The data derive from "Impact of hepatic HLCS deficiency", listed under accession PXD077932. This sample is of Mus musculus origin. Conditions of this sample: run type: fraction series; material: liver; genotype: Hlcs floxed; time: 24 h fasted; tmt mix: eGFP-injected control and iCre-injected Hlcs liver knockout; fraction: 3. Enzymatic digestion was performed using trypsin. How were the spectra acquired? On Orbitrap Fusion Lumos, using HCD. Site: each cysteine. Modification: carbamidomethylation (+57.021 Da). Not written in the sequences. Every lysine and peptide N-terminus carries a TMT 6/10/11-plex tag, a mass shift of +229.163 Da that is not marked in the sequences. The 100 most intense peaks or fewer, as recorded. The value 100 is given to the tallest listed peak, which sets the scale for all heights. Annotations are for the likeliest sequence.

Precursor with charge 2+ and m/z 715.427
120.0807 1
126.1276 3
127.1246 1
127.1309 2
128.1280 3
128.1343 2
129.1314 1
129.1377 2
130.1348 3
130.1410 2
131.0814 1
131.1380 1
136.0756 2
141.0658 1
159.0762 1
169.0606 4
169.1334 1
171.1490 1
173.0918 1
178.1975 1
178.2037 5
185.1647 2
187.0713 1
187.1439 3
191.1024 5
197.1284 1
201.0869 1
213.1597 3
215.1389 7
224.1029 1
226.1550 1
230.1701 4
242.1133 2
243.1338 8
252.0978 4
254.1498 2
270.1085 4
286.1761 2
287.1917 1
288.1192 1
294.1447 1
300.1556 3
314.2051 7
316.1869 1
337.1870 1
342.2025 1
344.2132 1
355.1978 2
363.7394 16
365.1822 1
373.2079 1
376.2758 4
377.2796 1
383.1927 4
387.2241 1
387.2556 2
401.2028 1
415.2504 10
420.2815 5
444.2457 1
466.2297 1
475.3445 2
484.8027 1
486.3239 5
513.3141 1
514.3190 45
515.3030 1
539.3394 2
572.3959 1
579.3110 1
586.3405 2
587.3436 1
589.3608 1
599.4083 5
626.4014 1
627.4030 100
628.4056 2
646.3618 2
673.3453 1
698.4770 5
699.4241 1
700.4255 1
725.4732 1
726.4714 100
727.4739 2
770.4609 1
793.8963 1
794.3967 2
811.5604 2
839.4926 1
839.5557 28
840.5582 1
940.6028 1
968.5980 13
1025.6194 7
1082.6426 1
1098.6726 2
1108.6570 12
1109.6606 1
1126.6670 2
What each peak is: y2 (191.10) | b1 (287.19) | b2 (344.21) | b3 (415.25) | b4 (514.32) | b5 (627.40) | b6 (726.47) | b7 (839.56) | b8 (968.60) | b9 (1025.62) | b10 (1126.67) | y2-H2O (173.09) | y3-H2O (286.18) | y4-H2O (387.22) | y5-H2O (444.25) | b10-H2O (1108.66) | a3 (387.26) | a4 (486.32) | a5 (599.41) | a6 (698.48) | a7 (811.56) | a8 (940.60) | a10 (1098.67) | int. GT-CO (131.08) | int. GT-H2O (141.07) | int. GT (159.08) | int. EG-H2O (169.06) | int. VI-CO (185.16) | int. EG (187.07) | int. TL-CO (187.14) | int. TL-H2O (197.13) | int. VI (213.16) | int. TL (215.14) | int. LE (243.13) | int. EGT-H2O (270.11) | int. EGT (288.12) | int. LEG (300.16) | int. TLT (316.19) | int. VLE (342.20) | int. GTLT (373.21) | int. LEGT (401.20) | cleaved tag (230.17) | reporter ion (126.13) | reporter ion (127.12) | reporter ion (127.13) | reporter ion (128.13) | reporter ion (128.13) | reporter ion (129.13) | reporter ion (129.14) | reporter ion (130.13) | reporter ion (130.14) | reporter ion (131.14) | b5 13C (628.41) | b6 13C (727.47) | b7 13C (840.56) | b10-H2O 13C (1109.66)
ID: GGAVIVLEGTLTA
Confidence: almost certain
Mods: only the fixed ones
Molecular formula: C61[13C]4H113N14[15N]O20
Share of listed intensity explained: 82%
Neutral mass: 1428.839 Da
Order not shown by the fragments: T12-A13